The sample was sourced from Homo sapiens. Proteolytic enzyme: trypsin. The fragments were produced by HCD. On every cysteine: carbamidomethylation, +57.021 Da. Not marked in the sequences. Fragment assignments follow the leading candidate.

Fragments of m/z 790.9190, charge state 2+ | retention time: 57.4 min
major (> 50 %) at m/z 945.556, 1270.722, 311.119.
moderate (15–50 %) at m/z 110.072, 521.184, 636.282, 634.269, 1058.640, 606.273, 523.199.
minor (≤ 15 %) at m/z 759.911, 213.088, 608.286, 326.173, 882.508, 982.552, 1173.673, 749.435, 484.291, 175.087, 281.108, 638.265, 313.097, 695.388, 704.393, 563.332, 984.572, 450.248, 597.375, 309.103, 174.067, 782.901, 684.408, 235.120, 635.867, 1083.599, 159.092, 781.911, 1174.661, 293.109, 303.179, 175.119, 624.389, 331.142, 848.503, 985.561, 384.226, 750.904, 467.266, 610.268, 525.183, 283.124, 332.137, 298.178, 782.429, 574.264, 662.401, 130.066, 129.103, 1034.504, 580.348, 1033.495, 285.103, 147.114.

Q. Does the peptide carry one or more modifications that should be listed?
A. Yes, it bears acetylation on the N-terminus.

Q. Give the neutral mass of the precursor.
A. That works out to 1579.823 Da: (m/z − 1.00728) × 2.

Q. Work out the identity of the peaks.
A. 110.072 is immonium H; 175.119 is y1; 213.088 is internal PD; 235.120 is internal HP; 283.124 is a2; 293.109 is b2-H2O; 303.179 is y3; 311.119 is b2; 326.173 is internal PDI; 450.248 is y4; 523.199 is b4; 563.332 is y5; 608.286 is a5; 635.867 is y12++; 636.282 is b5; 662.401 is y6; 695.388 is y13-H2O++; 704.393 is y13++; 749.435 is y7; 781.911 is precursor-H2O++; 848.503 is y8; 945.556 is y9; 1058.640 is y10; 1173.673 is y11; 1270.722 is y12

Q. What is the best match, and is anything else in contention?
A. (ac)-MHPDIPVSVIFGAR
Conf.: 0.99

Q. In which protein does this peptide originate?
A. 1-acylglycerol-3-phosphate O-acyltransferase ABHD5 (ABHD5, Q8WTS1), residues 284 to 297.

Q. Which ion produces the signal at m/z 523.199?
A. The signal at m/z 523.199 corresponds to b4, namely the first 4 residues (MHPD), charge 1+.

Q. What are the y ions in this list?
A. y1, y3, y4, y5, y6, y7, y8, y9, y10, y11, y12 and y13.

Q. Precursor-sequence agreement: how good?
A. From the calculated m/z, 790.9163, an error of +3.4 ppm follows.